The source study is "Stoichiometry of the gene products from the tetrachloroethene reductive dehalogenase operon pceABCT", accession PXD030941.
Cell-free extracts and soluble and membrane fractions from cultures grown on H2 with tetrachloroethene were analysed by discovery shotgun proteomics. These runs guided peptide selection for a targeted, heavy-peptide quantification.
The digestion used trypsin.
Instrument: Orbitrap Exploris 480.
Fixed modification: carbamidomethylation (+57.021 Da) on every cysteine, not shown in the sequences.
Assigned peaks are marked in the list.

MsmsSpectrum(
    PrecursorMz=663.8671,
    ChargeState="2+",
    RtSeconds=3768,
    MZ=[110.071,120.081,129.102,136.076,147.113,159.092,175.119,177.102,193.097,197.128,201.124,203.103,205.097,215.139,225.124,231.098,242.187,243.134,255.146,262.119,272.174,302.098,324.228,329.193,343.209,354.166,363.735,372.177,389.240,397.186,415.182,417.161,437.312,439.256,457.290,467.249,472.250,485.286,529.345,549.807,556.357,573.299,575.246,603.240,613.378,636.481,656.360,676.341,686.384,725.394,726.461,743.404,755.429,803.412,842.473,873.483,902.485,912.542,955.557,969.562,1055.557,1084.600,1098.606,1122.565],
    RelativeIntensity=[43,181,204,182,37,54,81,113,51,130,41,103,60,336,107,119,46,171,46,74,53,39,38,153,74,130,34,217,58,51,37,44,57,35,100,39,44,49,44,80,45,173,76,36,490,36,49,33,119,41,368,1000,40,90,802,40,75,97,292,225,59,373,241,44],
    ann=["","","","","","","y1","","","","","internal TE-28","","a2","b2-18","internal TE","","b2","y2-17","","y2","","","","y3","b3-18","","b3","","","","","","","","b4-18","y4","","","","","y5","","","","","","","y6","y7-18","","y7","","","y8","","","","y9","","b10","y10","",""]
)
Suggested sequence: EIEIVGLTEAPR [very high]
Elemental formula: C58H99N15O20
Calculated mass: 1325.7191 Da
Error: +0.4 ppm
Intensity explained: 52%
Cleavages seen: 10 of 11
Observed mass: 1325.720 Da
Order not fixed by the main ion series: E1-I2